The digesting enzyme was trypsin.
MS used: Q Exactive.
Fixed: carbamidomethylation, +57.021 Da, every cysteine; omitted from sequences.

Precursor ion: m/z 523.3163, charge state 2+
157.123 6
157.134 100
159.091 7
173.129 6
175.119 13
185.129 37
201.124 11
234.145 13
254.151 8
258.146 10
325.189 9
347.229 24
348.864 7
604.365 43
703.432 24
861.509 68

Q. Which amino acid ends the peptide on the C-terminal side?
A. K (lysine).

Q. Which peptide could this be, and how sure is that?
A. {"AISAVGSILSK": 0.99}

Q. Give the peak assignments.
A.
157.134 a2
861.509 y9
604.365 y6
185.129 b2
347.229 y3
703.432 y7
234.145 y2
201.124 int(IS)
258.146 int(SAV)
325.189 b4-H2O
254.151 b3-H2O
173.129 int(IS-CO)

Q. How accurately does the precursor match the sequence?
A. Calculated m/z 523.3162 implies an error of +0.1 ppm.

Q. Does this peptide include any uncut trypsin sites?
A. Missed sites: 0.

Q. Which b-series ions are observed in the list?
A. b2.

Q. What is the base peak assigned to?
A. The ion a2 gives the peak at m/z 157.134; it corresponds to the first 2 residues (AI), charge 1+, minus CO.